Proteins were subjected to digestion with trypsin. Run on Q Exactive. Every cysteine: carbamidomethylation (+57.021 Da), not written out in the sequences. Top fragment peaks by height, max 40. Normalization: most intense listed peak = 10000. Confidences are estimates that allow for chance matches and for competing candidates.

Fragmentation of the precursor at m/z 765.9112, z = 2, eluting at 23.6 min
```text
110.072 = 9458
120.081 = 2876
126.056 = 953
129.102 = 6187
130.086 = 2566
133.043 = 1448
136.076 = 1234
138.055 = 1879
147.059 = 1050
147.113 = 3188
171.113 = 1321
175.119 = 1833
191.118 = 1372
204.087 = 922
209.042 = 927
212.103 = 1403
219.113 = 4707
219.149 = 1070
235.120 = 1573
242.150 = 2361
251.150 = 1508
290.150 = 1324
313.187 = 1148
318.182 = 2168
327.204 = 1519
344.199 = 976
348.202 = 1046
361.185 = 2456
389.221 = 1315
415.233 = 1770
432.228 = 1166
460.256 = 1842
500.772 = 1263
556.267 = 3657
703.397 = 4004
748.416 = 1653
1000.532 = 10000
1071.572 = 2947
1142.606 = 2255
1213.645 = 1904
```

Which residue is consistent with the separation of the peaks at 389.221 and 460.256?
A residue mass of 71.037, that of alanine (A), matches the observed gap of 71.035.

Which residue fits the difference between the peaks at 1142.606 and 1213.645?
The residue mass of alanine (A) is 71.037, which matches the gap of 71.039.

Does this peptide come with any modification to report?
No, there is none to report.

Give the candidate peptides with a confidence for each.
FAVAAAPAEPTKETK
Probability: 99%
Next best: none in contention

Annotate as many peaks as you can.
1000.53 → y9
129.10 → y1-H2O
219.11 → b2
703.40 → y6
147.11 → y1
1071.57 → y10
120.08 → Imm-F
130.09 → y1-NH3
242.15 → int AVA
1142.61 → y11
318.18 → b3
1213.65 → y12
460.26 → b5
327.20 → int PTK
191.12 → a2
171.11 → int AV
389.22 → b4
500.77 → y9^2
313.19 → int AVAA

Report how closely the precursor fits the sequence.
theoretical_mz=765.9118; error=-0.7 ppm.

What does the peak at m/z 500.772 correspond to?
The peak at m/z 500.772 belongs to y9^2, i.e. the last 9 residues (PAEPTKETK), charge 2+.

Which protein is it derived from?
60S acidic ribosomal protein P0 (M513_08008, A0A085M1L2), residues 275 to 289.

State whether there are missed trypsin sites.
1 altogether: after K12.